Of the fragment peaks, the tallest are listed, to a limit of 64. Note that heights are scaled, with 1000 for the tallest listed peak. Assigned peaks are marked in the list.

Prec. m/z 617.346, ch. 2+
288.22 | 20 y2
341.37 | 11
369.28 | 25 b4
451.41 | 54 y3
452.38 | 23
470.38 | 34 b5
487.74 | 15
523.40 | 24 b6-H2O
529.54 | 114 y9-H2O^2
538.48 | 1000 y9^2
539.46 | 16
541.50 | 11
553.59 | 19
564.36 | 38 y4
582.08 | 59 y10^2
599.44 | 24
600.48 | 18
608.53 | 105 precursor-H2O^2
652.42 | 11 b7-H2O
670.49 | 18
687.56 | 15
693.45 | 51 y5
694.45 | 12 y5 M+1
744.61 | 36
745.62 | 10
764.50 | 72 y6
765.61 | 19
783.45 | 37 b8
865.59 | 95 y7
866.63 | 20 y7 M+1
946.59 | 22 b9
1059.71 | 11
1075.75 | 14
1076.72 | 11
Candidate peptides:
  ASPLTAELYLR 0.99
Modified residues: none
Monoisotopic mass: 1232.6765 Da
Backbone bonds with an ion: 8 of 10
From protein: Pentacotripeptide-repeat region of PRORP domain-containing protein (Tb03.5L5.360, Q580V1)
Position in protein: 312-322
Precursor neutral mass: 1232.677 Da

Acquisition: Species: Trypanosoma brucei brucei TREU927. Experimental condition: strain: TREU927; material: affinity-purified mitoribosomal small subunit assembly intermediate. enzyme=trypsin. Data were collected on LTQ Orbitrap Elite. Fragments were measured at unit resolution, so match them within 0.5 m/z.